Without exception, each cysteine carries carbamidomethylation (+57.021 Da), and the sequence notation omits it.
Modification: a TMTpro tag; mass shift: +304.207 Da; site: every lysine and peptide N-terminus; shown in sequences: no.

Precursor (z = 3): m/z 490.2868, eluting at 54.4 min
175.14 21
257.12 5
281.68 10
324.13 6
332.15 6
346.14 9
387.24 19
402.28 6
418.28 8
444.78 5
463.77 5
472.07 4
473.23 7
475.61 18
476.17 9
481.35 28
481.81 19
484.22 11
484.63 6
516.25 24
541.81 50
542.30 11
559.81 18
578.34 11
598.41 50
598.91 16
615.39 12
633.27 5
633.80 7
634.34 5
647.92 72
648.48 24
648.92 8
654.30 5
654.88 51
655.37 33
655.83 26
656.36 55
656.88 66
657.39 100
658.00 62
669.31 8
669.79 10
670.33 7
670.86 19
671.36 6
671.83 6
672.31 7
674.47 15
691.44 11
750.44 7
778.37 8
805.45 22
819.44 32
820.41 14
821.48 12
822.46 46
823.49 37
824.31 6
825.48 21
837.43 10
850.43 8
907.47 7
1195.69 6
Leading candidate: TREYVEIVR (99%)
PTMs: only the fixed ones
Monoisotopic mass: 1467.8370 Da
Matched intensity: 27%
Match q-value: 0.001
Peak assignments: 175.14 = y1+; 387.24 = y3+; 516.25 = y4+; 615.39 = y5+; 778.37 = y6+; 907.47 = y7+; 281.68 = b2++; 691.44 = b3+; 346.14 = b3++; 541.81 = b6++; 1195.69 = b7+; 598.41 = b7++; 647.92 = b8++; 257.12 = y2-NH3+; 674.47 = b3-NH3+; 837.43 = b4-NH3+; 484.22 = prec-H2O+++

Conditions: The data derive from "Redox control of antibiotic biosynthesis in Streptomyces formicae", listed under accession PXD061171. The sample originates from Streptomyces formicae. Sample conditions: material: whole-cell biomass; medium: SFM agar; time: 5 days growth. The peptides result from digestion with trypsin. Mass spectrometer Orbitrap Eclipse, fragmentation CID. Fragment masses are of low resolution, good to about 0.5 m/z.